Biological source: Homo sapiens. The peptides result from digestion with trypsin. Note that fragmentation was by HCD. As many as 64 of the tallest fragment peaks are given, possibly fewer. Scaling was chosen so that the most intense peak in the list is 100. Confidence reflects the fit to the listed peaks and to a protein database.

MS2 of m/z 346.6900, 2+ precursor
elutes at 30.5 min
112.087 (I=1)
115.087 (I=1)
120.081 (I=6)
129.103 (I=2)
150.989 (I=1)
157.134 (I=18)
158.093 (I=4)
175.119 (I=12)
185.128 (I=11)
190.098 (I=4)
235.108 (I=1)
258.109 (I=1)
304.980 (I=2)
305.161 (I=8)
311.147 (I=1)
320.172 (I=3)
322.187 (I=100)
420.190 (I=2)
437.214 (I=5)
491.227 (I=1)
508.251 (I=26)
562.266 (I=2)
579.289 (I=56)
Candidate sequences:
1. IAADFR	90%
2. LAADFR	10%
Mass alone cannot separate the I and L versions.
Precursor error: +0.2 ppm
Matched intensity: 94%
Cleavages seen: 5 of 5
Precursor neutral mass: 691.365 Da
Stretches of unproven order: none
Ion assignments for the first candidate: 322.19 y2 | 579.29 y5 | 508.25 y4 | 157.13 a2 | 175.12 y1 | 185.13 b2 | 305.16 y2-NH3 | 120.08 Imm-F | 437.21 y3 | 158.09 y1-NH3 | 420.19 y3-NH3 | 562.27 y5-NH3 | 491.23 y4-NH3 | 258.11 internal AAD | 112.09 Imm-R-NH3